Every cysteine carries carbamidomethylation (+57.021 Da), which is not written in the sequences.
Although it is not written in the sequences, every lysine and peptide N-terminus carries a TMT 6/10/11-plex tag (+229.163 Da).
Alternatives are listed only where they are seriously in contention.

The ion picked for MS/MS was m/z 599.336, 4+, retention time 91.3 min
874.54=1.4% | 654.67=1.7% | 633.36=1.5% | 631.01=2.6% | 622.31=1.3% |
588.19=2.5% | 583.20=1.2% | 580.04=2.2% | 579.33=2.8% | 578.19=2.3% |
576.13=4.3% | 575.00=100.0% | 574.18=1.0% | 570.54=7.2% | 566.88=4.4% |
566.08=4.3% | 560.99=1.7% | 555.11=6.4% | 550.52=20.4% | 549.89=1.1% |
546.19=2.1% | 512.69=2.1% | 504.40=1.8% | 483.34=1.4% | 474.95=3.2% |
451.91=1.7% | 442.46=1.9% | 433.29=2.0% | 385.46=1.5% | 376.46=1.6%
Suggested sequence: LKS[Phospho]KES[Phospho]LQEAGK
Certainty: 99%
Modifications: phosphorylation on S3 and phosphorylation on S6
Formula: C88[13C]16H182N20[15N]4O34P2
Bond coverage: 1 of 11
Protein: Monocarboxylate transporter 1 (Slc16a1, P53986)
Protein's organism: Mus musculus
Neutral mass: 2393.315 Da
Residues whose order the peaks leave open: L1-S6, L7-K12
Labelled peaks: precursor-H3PO4^4 (575.00), y6 (874.54)

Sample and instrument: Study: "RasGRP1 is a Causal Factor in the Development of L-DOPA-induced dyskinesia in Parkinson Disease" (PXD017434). Species of origin: Mus musculus. The sample: material: striatum; treatment: L-DOPA; extract: phosphopeptide enrichment (Fe-NTA). Protein digestion was performed with trypsin. For these measurements the instrument was Orbitrap Fusion and fragmentation was done by CID. Expect fragment mass errors of up to 0.5 m/z.